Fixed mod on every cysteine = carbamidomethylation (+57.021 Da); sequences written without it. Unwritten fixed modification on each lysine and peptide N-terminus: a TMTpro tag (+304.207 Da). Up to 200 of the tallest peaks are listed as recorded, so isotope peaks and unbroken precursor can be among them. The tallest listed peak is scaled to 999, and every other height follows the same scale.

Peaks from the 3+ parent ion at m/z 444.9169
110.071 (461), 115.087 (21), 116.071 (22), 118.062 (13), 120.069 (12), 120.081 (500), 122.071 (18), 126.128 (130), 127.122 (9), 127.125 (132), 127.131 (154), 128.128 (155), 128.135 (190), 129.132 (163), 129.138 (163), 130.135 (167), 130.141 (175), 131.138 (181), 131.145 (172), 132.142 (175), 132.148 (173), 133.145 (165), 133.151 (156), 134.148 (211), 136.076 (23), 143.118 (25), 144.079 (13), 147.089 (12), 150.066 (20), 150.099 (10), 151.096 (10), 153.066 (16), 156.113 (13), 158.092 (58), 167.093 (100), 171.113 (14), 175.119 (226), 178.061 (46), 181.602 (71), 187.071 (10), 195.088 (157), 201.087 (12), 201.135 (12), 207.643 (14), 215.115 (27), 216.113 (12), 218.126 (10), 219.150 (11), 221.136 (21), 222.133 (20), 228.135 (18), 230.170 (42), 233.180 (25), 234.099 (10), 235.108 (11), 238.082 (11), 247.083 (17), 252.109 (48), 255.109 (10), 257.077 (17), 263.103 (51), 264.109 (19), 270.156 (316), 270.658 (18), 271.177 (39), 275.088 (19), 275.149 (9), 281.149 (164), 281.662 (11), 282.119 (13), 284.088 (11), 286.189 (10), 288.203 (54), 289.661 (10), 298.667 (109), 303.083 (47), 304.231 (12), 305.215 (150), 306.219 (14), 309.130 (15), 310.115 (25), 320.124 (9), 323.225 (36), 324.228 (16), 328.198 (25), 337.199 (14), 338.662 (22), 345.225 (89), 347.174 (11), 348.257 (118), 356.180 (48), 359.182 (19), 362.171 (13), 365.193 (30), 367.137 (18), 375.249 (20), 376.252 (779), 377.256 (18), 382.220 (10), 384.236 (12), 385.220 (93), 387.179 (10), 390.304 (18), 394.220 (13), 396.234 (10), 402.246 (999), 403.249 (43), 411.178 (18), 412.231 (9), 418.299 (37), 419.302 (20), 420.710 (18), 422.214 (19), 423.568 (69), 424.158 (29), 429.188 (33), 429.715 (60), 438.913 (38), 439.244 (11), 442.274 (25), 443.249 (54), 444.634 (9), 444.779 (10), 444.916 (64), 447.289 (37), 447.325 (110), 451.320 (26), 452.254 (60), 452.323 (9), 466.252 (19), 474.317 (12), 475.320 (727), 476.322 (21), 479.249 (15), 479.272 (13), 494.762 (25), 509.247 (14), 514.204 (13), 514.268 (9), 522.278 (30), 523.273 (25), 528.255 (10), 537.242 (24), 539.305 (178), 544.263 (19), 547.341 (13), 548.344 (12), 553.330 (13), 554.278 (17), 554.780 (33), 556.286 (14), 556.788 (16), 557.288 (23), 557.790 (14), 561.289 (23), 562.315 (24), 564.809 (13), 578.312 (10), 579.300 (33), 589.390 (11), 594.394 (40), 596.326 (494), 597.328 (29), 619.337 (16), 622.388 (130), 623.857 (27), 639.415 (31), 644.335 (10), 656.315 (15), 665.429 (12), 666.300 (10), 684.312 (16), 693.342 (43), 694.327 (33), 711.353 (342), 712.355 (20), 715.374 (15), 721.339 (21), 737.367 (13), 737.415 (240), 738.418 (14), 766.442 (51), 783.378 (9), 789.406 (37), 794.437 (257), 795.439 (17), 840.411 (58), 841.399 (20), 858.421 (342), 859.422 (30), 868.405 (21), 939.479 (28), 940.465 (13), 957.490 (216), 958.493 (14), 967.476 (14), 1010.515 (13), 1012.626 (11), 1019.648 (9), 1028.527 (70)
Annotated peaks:
110.07 → Imm-H
120.08 → Imm-F
126.13 → reporter ion
127.12 → reporter ion
127.13 → reporter ion
127.13 → reporter ion
128.13 → reporter ion
128.14 → reporter ion
129.13 → reporter ion
129.14 → reporter ion
130.14 → reporter ion
130.14 → reporter ion
131.14 → reporter ion
131.15 → reporter ion
132.14 → reporter ion
132.15 → reporter ion
133.15 → reporter ion
133.15 → reporter ion
134.15 → reporter ion
143.12 → internal-GI-CO
158.09 → y1-NH3+
167.09 → internal-GH-CO
171.11 → internal-GI
175.12 → y1+
195.09 → internal-GH
228.14 → internal-GGI
235.11 → internal-FD-CO
252.11 → internal-GHG
263.10 → internal-FD
270.16 → y5++
270.66 → y5++ iso1
271.18 → y2-NH3+
288.20 → y2+
298.67 → y6++
305.22 → whole tag
306.22 → whole tag iso1
309.13 → internal-GHGG
310.12 → internal-DGH
320.12 → internal-FDG
328.20 → y3-NH3+
345.23 → y3+
347.17 → y7-H2O++
348.26 → a1+
356.18 → y7++
362.17 → internal-VFD
365.19 → internal-HGGI
367.14 → internal-DGHG
376.25 → b1+
377.26 → b1+ iso1
384.24 → y4-H2O+
385.22 → y4-NH3+
402.25 → y4+
403.25 → y4+ iso1
420.71 → y8-H2O++
429.72 → y8++
438.91 → precursor-H2O+++
439.24 → precursor-H2O+++ iso1
444.92 → precursor+++
447.33 → a2+
466.25 → b6++
475.32 → b2+
476.32 → b2+ iso1
479.25 → y9++
494.76 → b7++
514.27 → b8-H2O++
522.28 → y5-NH3+
523.27 → b8++
539.31 → y5+
579.30 → y6-NH3+
594.39 → a3+
596.33 → y6+
597.33 → y6+ iso1
622.39 → b3+
693.34 → y7-H2O+
694.33 → y7-NH3+
711.35 → y7+
712.36 → y7+ iso1
737.42 → b4+
738.42 → b4+ iso1
766.44 → a5+
794.44 → b5+
795.44 → b5+ iso1
840.41 → y8-H2O+
841.40 → y8-NH3+
858.42 → y8+
859.42 → y8+ iso1
939.48 → y9-H2O+
940.47 → y9-NH3+
957.49 → y9+
958.49 → y9+ iso1
Potential peptides:
#1 AVFDGHGGIR	confident
Modifications: only the fixed ones
Explained intensity: 83%
Backbone bonds with an ion: 9 of 9
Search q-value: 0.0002
Source protein: Integrin-linked kinase-associated serine/threonine phosphatase 2C (Ilkap, Q8R0F6)
Observed mass: 1331.729 Da
Stretches of unproven order: none

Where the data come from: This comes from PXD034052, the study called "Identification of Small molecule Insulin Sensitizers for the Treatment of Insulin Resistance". This sample is of Mus musculus origin. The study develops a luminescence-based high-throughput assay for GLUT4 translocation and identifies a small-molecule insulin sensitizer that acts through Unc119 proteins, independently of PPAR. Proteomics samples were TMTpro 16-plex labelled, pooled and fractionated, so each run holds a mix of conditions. Recorded for this sample: multiplex: pooled TMTpro-16plex channels of mixed experimental conditions. Enzyme used for proteolysis: trypsin. Note that the data were acquired on Orbitrap Eclipse with HCD fragmentation.